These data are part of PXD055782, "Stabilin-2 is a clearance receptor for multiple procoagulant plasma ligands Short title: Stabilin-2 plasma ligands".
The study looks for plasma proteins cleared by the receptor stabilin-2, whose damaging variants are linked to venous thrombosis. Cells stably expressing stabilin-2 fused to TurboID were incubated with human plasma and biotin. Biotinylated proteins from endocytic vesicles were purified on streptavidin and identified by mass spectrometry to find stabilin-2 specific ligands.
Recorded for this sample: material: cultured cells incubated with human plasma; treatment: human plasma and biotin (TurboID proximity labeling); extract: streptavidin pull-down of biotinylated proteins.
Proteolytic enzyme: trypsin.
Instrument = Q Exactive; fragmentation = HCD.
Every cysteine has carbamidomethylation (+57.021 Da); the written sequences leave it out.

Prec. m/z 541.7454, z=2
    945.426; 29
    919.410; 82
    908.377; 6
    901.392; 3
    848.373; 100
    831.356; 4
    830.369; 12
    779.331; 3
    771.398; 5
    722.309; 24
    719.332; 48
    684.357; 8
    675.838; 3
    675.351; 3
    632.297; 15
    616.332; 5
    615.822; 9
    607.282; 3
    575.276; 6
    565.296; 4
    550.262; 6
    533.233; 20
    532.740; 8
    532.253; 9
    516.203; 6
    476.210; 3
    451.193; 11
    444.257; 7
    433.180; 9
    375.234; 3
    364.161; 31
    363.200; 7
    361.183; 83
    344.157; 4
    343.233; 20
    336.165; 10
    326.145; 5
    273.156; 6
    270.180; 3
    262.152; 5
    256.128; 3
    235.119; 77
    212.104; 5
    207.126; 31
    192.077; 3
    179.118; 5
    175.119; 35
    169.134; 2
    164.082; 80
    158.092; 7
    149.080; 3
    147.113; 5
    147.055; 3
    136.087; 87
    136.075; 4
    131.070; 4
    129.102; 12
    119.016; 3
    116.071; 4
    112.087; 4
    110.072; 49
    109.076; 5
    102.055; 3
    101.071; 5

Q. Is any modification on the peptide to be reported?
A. No.

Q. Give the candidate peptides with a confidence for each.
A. VEHSPGDGER
ID confidence: 0.95

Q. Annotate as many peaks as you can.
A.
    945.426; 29 ?
    919.410; 82 ?
    908.377; 6 b9
    901.392; 3 ?
    848.373; 100 ?
    831.356; 4 ?
    830.369; 12 ?
    779.331; 3 b8
    771.398; 5 ?
    722.309; 24 b7
    719.332; 48 ?
    684.357; 8 ?
    675.838; 3 ?
    675.351; 3 ?
    632.297; 15 ?
    616.332; 5 ?
    615.822; 9 ?
    607.282; 3 b6
    575.276; 6 ?
    565.296; 4 ?
    550.262; 6 b5
    533.233; 20 y5
    532.740; 8 precursor-H2O^2+
    532.253; 9 b5-H2O
    516.203; 6 y5-NH3
    476.210; 3 y4
    451.193; 11 internal EHSP
    444.257; 7 ?
    433.180; 9 ?
    375.234; 3 ?
    364.161; 31 ?
    363.200; 7 ?
    361.183; 83 y3
    344.157; 4 y3-NH3
    343.233; 20 ?
    336.165; 10 ?
    326.145; 5 ?
    273.156; 6 ?
    270.180; 3 ?
    262.152; 5 ?
    256.128; 3 ?
    235.119; 77 ?
    212.104; 5 ?
    207.126; 31 ?
    192.077; 3 ?
    179.118; 5 ?
    175.119; 35 y1
    169.134; 2 ?
    164.082; 80 ?
    158.092; 7 y1-NH3
    149.080; 3 ?
    147.113; 5 ?
    147.055; 3 ?
    136.087; 87 ?
    136.075; 4 ?
    131.070; 4 ?
    129.102; 12 ?
    119.016; 3 ?
    116.071; 4 ?
    112.087; 4 immonium R-NH3
    110.072; 49 immonium H
    109.076; 5 ?
    102.055; 3 immonium E
    101.071; 5 ?

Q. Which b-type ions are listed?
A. b5, b6, b7, b8 and b9.